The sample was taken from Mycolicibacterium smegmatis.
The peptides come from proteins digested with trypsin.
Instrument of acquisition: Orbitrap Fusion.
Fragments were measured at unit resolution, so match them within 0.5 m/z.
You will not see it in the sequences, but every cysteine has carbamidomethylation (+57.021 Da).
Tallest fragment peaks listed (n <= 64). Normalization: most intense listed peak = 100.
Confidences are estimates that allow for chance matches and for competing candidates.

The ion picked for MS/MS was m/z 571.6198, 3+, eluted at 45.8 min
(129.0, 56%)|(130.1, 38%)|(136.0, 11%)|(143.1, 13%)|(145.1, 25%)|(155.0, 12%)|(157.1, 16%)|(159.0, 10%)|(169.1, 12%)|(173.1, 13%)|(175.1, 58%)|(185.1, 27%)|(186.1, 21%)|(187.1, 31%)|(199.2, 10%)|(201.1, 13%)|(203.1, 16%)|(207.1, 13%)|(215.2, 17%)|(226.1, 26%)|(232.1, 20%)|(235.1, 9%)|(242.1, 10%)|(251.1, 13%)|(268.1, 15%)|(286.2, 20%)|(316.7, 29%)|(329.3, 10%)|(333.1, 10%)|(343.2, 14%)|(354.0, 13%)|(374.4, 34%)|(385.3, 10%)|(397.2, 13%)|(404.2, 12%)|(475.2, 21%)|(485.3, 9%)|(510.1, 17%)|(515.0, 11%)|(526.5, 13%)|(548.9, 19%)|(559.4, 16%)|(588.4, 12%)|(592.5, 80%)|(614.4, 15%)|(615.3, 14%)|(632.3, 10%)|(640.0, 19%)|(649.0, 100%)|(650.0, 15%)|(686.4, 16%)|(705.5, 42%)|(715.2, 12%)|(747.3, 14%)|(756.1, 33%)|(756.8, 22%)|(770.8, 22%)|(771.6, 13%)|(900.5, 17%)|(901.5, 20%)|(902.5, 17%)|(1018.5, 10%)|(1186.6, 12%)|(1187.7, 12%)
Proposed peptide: TTTIISFSDDETARR
How sure: secure
Formula: C71H117N21O28
Precursor error: -0.1 ppm
Explained intensity: 38%
Bond coverage: 8 of 14
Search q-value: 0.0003
Measured neutral mass: 1711.838 Da
Order not fixed by the main ion series: F7-D9, E11-R14
Fragment matches: y1-H2O 157.1, y1 175.1, b2-H2O 185.1, b2 203.1, b3-H2O 286.2, y5++ 316.7, y3-NH3 385.3, y4-H2O 485.3, y9++ 548.9, y10++ 592.5, y5-H2O 614.4, y5 632.3, y11++ 649.0, y12++ 705.5, y6 747.3, y13++ 756.1